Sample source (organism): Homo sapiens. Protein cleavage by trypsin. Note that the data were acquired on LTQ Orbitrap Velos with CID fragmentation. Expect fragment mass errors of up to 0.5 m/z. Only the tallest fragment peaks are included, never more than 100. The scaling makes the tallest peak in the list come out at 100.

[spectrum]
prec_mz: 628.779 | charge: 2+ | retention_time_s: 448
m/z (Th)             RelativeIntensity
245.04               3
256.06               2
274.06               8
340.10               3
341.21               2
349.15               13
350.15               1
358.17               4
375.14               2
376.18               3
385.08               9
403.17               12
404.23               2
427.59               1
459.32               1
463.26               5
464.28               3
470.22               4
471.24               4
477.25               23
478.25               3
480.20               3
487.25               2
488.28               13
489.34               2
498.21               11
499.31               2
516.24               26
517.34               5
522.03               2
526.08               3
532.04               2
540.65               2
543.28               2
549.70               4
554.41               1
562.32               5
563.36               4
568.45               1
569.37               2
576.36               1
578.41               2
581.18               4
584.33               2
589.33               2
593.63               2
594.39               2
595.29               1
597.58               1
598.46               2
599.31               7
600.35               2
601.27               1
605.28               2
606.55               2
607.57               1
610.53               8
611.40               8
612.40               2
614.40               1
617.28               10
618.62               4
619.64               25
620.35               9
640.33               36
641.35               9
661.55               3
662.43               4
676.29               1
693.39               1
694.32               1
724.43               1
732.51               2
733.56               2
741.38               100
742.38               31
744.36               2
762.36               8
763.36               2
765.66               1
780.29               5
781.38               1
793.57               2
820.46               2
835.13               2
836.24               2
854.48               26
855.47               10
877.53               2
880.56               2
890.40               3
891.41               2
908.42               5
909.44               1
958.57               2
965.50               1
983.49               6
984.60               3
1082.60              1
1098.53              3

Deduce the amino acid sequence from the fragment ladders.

The 2+ precursor ion, m/z 628.779, has neutral mass 1255.543 Da.

y ions read from the C-terminal end; the starting point is water plus a proton (19.018):
y ion 349.15: +330.13 = unidentified residues
y ion 477.25: +128.10 = K/Q
y ion 640.33: +163.08 = Y
y ion 741.38: +101.05 = T
y ion 854.48: +113.10 = L/I
y ion 983.49: +129.01 = E
y ion 1098.53: +115.04 = D
Remainder from the last y ion to MH+: 158.02 = a gap consistent with A + S, or G + T

From the N-terminus, the b series, with one proton (1.007) as its origin:
b ion 274.06: +273.05 = a gap consistent with C(+57.02) + L/I, or S + W
b ion 403.17: +129.11 = E
b ion 516.24: +113.07 = L/I
b ion 617.28: +101.04 = T
b ion 780.29: +163.01 = Y
b ion 908.42: +128.13 = K/Q
Gap between the last b ion and the whole peptide (MH+, less water): 330.12 = unidentified residues

Reading, N- to C-terminus: [158.02 Da]DELTY(K/Q)[330.13 Da] (unresolved stretches are given as masses). L stands for leucine or isoleucine, which have the same mass.

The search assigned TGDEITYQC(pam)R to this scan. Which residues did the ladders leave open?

TG weighs 158.069, for the gap of 158.02.
C(pam)R weighs 330.147, for the gap of 330.13.
Its calculated mass is 1255.550 Da, and the precursor gives 1255.543.

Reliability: 0.90
Fragment ions:
* 274.06 = b3
* 349.15 = y2
* 350.15 = y2+i
* 375.14 = a4
* 385.08 = b4-H2O
* 403.17 = b4
* 404.23 = b4+i
* 477.25 = y3
* 478.25 = y3+i
* 488.28 = a5
* 498.21 = b5-H2O
* 499.31 = b5-H2O+i
* 516.24 = b5
* 517.34 = b5+i
* 599.31 = b6-H2O
* 600.35 = b6-H2O+i
* 617.28 = b6
* 619.64 = prec-H2O²⁺
* 640.33 = y4
* 641.35 = y4+i
* 741.38 = y5
* 742.38 = y5+i
* 762.36 = b7-H2O
* 763.36 = b7-H2O+i
* 780.29 = b7
* 781.38 = b7+i
* 854.48 = y6
* 855.47 = y6+i
* 890.40 = b8-H2O
* 908.42 = b8
* 909.44 = b8+i
* 983.49 = y7
* 984.60 = y7+i
* 1098.53 = y8